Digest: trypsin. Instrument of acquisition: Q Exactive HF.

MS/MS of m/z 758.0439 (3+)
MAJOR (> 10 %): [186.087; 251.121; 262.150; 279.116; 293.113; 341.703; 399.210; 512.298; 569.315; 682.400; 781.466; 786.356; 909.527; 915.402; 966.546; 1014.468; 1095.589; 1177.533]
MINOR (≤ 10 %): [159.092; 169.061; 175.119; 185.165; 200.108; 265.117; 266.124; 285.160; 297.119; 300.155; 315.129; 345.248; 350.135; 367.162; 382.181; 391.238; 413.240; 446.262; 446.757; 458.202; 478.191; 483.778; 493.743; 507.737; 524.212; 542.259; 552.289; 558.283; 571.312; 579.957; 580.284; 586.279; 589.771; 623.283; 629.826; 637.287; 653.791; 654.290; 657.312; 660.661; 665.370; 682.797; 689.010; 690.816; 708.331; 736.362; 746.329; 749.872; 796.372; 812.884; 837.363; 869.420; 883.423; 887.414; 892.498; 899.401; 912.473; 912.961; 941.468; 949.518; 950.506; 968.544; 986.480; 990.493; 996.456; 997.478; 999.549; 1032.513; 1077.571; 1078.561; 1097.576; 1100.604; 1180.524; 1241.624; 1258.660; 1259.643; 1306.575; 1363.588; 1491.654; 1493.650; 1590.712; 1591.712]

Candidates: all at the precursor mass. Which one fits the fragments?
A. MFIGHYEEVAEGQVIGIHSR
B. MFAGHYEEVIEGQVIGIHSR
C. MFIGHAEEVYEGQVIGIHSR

(C)
Counting the matched b and y ions gives 25 for A, 23 for B and 32 for C.

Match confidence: high
Peak annotations: 175.119 is y1; 186.087 is internal GQ; 200.108 is y3 2+; 251.121 is a2; 262.150 is y2; 265.117 is internal YE-CO; 266.124 is internal GHA; 279.116 is b2; 285.160 is y5 2+; 293.113 is internal YE; 297.119 is internal EGQ-H2O; 315.129 is internal EGQ; 341.703 is y6 2+; 350.135 is internal YEG; 382.181 is y3-NH3; 391.238 is y7 2+; 399.210 is y3; 446.262 is y8-H2O 2+; 446.757 is y8-NH3 2+; 458.202 is b8 2+; 478.191 is internal YEGQ; 483.778 is y9 2+; 507.737 is b9 2+; 512.298 is y4; 552.289 is y5-NH3; 558.283 is a5; 569.315 is y5; 586.279 is b5; 629.826 is y11 2+; 653.791 is b11 2+; 654.290 is b11 2+ M+1; 657.312 is b6; 665.370 is y6-NH3; 682.400 is y6; 746.329 is b13 2+; 781.466 is y7; 786.356 is b7; 892.498 is y8-NH3; 909.527 is y8; 915.402 is b8; 949.518 is y9-NH3; 966.546 is y9; 986.480 is a9; 996.456 is b9-H2O; 997.478 is b18-NH3 2+; 1014.468 is b9; 1077.571 is y10-H2O; 1078.561 is y10-NH3; 1095.589 is y10; 1177.533 is b10; 1241.624 is y11-NH3; 1258.660 is y11; 1306.575 is b11; 1363.588 is b12; 1491.654 is b13; 1590.712 is b14; 1591.712 is b14 M+1